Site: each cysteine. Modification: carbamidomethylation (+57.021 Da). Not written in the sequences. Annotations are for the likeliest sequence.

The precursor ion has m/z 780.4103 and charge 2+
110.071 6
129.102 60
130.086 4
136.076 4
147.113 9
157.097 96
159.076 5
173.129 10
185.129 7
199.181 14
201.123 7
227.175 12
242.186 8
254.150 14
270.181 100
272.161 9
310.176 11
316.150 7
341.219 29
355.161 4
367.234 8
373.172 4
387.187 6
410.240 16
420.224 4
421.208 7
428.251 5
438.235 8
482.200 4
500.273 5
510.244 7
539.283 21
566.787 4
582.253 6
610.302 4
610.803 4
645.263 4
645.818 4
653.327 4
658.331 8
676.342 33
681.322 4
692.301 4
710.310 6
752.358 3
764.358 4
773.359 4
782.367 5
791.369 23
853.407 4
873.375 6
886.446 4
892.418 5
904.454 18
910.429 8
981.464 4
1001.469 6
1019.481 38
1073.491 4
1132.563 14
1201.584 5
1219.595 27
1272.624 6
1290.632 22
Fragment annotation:
mz,ion
110.07,Imm-H
129.10,a1
130.09,y1-NH3
136.08,Imm-Y
147.11,y1
157.10,b1
159.08,internal-AS
173.13,internal-SI-CO
185.13,internal-LA
201.12,internal-SI
242.19,a2
254.15,internal-LAS-H2O
270.18,b2
272.16,internal-LAS
310.18,y2
316.15,internal-SID
341.22,b3
387.19,internal-ASID
410.24,b4-H2O
420.22,y3-H2O
421.21,y3-NH3
428.25,b4
438.24,y3
482.20,internal-DHTQ
510.24,y8++
539.28,y4
566.79,y9++
610.30,y10++
610.80,y10++ isotope
645.82,y11++
658.33,y5-H2O
676.34,y5
773.36,y6-H2O
791.37,y6
886.45,y7-H2O
904.45,y7
1001.47,y8-H2O
1019.48,y8
1132.56,y9
1201.58,y10-H2O
1219.60,y10
1272.62,y11-H2O
1290.63,y11
Possible sequences:
1. [Carbamyl]-LLASIDIDHTQYK, secure
PTMs: carbamylation on the N-terminus
Elemental formula: C69H110N18O23
Calculated monoisotopic mass: 1558.7991 Da
Precursor error: +4.4 ppm
Share of listed intensity explained: 86%
Neutral mass: 1558.806 Da
Order not fixed by the main ion series: none

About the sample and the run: Organism: Homo sapiens. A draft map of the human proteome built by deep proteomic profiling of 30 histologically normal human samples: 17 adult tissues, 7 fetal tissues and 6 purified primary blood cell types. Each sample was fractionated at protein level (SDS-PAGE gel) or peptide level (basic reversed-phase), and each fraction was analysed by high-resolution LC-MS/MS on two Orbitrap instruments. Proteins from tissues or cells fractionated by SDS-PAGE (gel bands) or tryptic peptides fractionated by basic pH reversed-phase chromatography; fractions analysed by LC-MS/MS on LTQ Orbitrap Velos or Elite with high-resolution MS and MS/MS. Protease for the digest: trypsin. Fragmentation used: HCD.